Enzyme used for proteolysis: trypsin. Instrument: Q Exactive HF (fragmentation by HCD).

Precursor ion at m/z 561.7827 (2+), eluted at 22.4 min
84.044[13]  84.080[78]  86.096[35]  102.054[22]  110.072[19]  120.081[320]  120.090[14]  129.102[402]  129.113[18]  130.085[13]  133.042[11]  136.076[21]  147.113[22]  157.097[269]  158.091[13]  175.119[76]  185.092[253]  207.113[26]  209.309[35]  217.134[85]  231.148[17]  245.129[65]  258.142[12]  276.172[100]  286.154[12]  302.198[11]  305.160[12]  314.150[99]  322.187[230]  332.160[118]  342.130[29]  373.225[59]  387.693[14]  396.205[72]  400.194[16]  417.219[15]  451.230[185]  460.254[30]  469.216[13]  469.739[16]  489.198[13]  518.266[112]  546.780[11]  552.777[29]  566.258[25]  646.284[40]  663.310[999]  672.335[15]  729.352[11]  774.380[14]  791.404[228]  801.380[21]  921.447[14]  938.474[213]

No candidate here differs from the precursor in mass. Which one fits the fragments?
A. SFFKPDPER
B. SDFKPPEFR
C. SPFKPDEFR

Pick C, SPFKPDEFR.

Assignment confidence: 99%
Annotated peaks: immonium E-H2O 84.044, immonium K-NH3 84.080, immonium E 102.054, immonium F 120.081, immonium R 129.113, a2 157.097, y1-NH3 158.091, y1 175.119, b2 185.092, internal-PF-CO 217.134, internal-PF 245.129, internal-FK 276.172, y2-NH3 305.160, b3-H2O 314.150, y2 322.187, b3 332.160, internal-PDE 342.130, internal-PFK 373.225, y6-NH3^2+ 387.693, y6^2+ 396.205, y3 451.230, b4 460.254, y7^2+ 469.739, internal-PDEF 489.198, y8^2+ 518.266, precursor-H2O^2+ 552.777, y4 566.258, y5-NH3 646.284, y5 663.310, b6 672.335, y6-NH3 774.380, y6 791.404, b7 801.380, y7-NH3 921.447, y7 938.474